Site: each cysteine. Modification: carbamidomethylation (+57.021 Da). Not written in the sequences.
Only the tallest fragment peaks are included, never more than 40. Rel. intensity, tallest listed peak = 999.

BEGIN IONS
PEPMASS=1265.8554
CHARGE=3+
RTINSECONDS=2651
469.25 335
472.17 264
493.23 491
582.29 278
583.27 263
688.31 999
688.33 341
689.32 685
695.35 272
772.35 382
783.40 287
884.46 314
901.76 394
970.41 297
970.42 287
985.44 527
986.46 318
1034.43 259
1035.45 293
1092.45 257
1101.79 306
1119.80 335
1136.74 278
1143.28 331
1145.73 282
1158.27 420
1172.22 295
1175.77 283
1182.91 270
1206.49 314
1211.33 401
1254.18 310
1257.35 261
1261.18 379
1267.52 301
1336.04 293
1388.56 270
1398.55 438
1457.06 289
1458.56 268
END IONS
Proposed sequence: (pyro)-QLEDILSTY(ph)CVDNNQGGPGEDGAQGEPAEPEDAEK
Match confidence: uncertain
Interpreted peaks: y9++ = 493.23, y6 = 688.31, b6 = 695.35, y20++ = 970.41, y9 = 985.44, y21++ = 1034.43, y27++ = 1457.06

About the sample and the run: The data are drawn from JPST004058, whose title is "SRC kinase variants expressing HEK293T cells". In terms of species, the sample is from Homo sapiens. Sample conditions: strain: HEK293T; material: cell lysate; extract: TiO2 phosphopeptide enrichment. The protein sample was treated with trypsin for digestion.